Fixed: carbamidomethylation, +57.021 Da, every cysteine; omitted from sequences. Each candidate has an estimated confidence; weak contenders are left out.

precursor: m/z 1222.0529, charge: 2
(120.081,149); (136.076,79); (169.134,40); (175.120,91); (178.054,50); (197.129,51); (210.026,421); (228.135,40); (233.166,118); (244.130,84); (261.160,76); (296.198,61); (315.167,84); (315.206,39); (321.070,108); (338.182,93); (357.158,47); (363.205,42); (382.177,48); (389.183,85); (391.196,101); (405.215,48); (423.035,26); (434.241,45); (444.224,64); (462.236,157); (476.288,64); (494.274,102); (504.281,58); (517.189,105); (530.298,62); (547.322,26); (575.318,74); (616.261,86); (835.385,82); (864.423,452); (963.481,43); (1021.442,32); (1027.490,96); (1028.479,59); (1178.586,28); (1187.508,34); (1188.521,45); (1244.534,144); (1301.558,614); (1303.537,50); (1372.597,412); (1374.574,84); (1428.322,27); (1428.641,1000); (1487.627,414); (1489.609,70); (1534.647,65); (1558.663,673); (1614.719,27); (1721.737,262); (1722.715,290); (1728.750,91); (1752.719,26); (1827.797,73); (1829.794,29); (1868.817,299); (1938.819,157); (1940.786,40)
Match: CCPVVVNSVPFYADAQGCFPR
P(correct): 0.45
Assigned peaks:
(120.081,149) imm. F; (136.076,79) imm. Y; (169.134,40) ?; (175.120,91) y1; (178.054,50) ?; (197.129,51) ?; (210.026,421) ?; (228.135,40) ?; (233.166,118) ?; (244.130,84) ?; (261.160,76) ?; (296.198,61) int. PVV; (315.167,84) ?; (315.206,39) ?; (321.070,108) b2; (338.182,93) ?; (357.158,47) int. CPV; (363.205,42) ?; (382.177,48) int. FYA; (389.183,85) ?; (391.196,101) ?; (405.215,48) ?; (423.035,26) ?; (434.241,45) ?; (444.224,64) ?; (462.236,157) ?; (476.288,64) ?; (494.274,102) ?; (504.281,58) ?; (517.189,105) b4; (530.298,62) ?; (547.322,26) ?; (575.318,74) ?; (616.261,86) b5; (835.385,82) y7; (864.423,452) ?; (963.481,43) ?; (1021.442,32) y9; (1027.490,96) ?; (1028.479,59) ?; (1178.586,28) ?; (1187.508,34) ?; (1188.521,45) ?; (1244.534,144) ?; (1301.558,614) ?; (1303.537,50) ?; (1372.597,412) ?; (1374.574,84) ?; (1428.322,27) ?; (1428.641,1000) y12; (1487.627,414) ?; (1489.609,70) ?; (1534.647,65) ?; (1558.663,673) ?; (1614.719,27) y14; (1721.737,262) ?; (1722.715,290) ?; (1728.750,91) y15; (1752.719,26) ?; (1827.797,73) ?; (1829.794,29) ?; (1868.817,299) ?; (1938.819,157) ?; (1940.786,40) ?

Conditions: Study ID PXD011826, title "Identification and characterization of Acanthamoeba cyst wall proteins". The origin of the sample is Acanthamoeba castellanii str. Neff. Cysts bead-beaten, cyst walls purified on Percoll gradient and membrane filtration, reduced, alkylated, trypsin or chymotrypsin digestion; C18 nanoUPLC, 2-40% ACN gradient 40 or 90 min, Q Exactive or Q Exactive HF, data-dependent. Digestion: trypsin.